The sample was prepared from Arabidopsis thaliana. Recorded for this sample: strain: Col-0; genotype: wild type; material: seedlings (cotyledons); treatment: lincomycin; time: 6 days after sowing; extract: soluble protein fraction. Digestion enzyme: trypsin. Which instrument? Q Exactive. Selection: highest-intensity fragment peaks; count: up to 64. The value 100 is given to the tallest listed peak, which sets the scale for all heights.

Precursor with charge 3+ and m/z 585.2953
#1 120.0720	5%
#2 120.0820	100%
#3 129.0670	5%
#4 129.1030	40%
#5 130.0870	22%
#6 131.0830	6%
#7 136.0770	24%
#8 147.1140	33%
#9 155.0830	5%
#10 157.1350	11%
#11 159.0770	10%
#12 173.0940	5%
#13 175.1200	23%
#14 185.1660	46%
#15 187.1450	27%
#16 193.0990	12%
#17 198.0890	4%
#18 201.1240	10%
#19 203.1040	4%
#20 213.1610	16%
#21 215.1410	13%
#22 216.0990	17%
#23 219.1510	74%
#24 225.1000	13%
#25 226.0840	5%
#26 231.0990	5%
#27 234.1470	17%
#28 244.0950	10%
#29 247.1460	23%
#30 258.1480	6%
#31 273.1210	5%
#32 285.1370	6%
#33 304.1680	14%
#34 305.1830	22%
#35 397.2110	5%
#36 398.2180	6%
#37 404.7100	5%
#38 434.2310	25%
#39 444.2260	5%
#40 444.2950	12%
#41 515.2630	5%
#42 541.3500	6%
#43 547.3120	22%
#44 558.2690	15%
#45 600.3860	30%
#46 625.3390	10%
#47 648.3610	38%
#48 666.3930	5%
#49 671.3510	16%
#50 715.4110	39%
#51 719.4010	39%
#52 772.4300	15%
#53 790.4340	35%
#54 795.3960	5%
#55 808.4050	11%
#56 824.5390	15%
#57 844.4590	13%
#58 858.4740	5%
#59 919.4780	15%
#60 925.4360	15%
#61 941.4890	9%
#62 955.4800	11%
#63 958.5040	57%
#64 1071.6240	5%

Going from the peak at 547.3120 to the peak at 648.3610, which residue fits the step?
Measured gap 101.0490 versus residue mass 101.0477: a match to threonine (T).

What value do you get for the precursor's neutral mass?
Evaluating 3 × (m/z − 1.00728) gives 1752.864 Da.

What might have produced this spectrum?
VFGASQGSTEAATLEASK (very strong, 99%)

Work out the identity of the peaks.
120.0820 immonium F
129.0670 GA internal
129.1030 y(1)-H2O
130.0870 y(1)-NH3
131.0830 AS-CO internal
147.1140 y(1)
155.0830 AT-H2O internal
159.0770 AS internal
173.0940 AT internal
187.1450 TL-CO internal
198.0890 SQ-H2O internal
203.1040 TE-CO internal
215.1410 TL internal
216.0990 SQ internal
219.1510 a(2)
231.0990 TE internal
234.1470 y(2)
247.1460 b(2)
273.1210 SQG internal
304.1680 b(3)
305.1830 y(3)
434.2310 y(4)
444.2260 b(5)-H2O
547.3120 y(5)
648.3610 y(6)
719.4010 y(7)
772.4300 y(8)-H2O
790.4340 y(8)
919.4780 y(9)

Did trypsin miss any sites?
Zero.

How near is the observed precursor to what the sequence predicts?
The deviation from the calculated m/z of 585.2916 is +6.3 ppm.

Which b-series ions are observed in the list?
b2 and b3.